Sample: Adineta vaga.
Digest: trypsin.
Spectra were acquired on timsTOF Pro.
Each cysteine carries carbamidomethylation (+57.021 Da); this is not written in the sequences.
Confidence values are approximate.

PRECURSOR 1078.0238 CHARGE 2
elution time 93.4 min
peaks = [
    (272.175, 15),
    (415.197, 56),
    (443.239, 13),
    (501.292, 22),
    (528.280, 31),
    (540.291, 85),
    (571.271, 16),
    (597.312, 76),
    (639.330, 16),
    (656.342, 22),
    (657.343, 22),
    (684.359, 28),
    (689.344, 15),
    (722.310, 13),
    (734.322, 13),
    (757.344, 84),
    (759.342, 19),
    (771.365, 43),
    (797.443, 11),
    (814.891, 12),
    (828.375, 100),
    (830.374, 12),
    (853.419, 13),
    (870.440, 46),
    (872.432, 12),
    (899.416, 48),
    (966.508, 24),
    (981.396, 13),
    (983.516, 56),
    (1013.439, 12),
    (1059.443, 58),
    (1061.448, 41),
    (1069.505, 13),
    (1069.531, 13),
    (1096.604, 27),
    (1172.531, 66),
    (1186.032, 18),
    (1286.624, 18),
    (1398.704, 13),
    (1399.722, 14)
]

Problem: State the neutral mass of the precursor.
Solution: 2154.033 Da, calculated as (m/z − 1.00728) × 2.

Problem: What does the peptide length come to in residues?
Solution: Residue count: 20.

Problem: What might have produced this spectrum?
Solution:
- WVEIQDVILCAACGPPGGGR, secure, 99%

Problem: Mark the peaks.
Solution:
415.20 → b3+
443.24 → y5+
528.28 → b4+
540.29 → y6+
597.31 → y7+
656.34 → b5+
757.34 → y8+
771.37 → b6+
828.38 → y9+
853.42 → b7-NH3+
870.44 → b7+
899.42 → y10+
966.51 → b8-NH3+
983.52 → b8+
1059.44 → y11+
1069.51 → p-NH3++
1096.60 → b9+
1172.53 → y12+
1398.70 → b12+